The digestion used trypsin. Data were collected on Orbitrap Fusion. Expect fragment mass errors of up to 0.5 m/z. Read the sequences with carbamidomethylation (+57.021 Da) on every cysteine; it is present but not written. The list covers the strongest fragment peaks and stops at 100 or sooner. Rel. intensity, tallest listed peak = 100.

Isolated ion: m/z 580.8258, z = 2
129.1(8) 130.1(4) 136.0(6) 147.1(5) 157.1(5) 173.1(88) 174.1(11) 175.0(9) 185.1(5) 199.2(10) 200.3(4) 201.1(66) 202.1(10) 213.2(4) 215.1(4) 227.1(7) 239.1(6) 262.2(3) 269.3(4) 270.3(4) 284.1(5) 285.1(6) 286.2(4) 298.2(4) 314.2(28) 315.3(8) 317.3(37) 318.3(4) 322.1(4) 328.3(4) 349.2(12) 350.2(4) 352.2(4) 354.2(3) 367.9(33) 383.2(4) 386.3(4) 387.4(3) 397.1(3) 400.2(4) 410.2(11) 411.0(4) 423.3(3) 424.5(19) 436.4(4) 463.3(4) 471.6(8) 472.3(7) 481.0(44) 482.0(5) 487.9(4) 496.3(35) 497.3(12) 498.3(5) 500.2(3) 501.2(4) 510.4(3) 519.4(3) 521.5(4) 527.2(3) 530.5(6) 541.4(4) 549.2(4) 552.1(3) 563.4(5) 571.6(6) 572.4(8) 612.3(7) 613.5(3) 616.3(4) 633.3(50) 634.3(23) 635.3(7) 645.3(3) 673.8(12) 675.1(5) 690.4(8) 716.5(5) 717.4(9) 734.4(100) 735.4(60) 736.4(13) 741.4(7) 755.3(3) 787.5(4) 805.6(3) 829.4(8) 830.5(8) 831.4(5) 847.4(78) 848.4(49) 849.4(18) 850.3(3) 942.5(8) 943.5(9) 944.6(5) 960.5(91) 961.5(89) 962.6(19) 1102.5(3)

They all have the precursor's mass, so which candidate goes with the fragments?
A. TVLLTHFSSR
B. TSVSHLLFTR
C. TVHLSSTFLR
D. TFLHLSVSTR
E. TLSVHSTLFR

A
b and y ion matches: 15 for A, 3 for B, 6 for C, 6 for D and 5 for E.

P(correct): 0.99
Peak labels: 157.1 y1-H2O, 173.1 a2, 201.1 b2, 262.2 y2, 314.2 b3, 317.3 y5 2+, 349.2 y3, 350.2 y3 M+1, 367.9 y6 2+, 424.5 y7 2+, 481.0 y8 2+, 496.3 y4, 497.3 y4 M+1, 616.3 y5-NH3, 633.3 y5, 634.3 y5 M+1, 717.4 y6-NH3, 734.4 y6, 735.4 y6 M+1, 829.4 y7-H2O, 830.5 y7-NH3, 831.4 y7-NH3 M+1, 847.4 y7, 848.4 y7 M+1, 942.5 y8-H2O, 943.5 y8-NH3, 944.6 y8-NH3 M+1, 960.5 y8